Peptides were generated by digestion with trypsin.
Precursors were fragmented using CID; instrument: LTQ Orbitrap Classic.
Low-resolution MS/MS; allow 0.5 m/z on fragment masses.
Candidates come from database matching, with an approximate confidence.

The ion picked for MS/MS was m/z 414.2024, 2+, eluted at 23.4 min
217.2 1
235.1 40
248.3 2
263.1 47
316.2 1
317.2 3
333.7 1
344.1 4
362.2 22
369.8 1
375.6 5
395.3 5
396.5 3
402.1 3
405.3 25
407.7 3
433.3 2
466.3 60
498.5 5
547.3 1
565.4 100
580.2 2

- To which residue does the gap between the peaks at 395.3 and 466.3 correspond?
  The difference is 71.0, which corresponds to alanine (A), residue mass 71.0.

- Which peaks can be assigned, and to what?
  235.1 = a2 | 248.3 = y2 | 263.1 = b2 | 344.1 = b3-H2O | 362.2 = b3 | 395.3 = y3 | 405.3 = precursor-H2O^2 | 433.3 = b4 | 466.3 = y4 | 565.4 = y5 | 580.2 = b5

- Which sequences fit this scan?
  DFVAM[Oxidation]TK
Confidence in the match: confident
Alternatives: none in contention

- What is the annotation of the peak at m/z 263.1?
  At m/z 263.1: b2, corresponding to the first 2 residues (DF), charge 1+.

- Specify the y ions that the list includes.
  y2, y3, y4 and y5.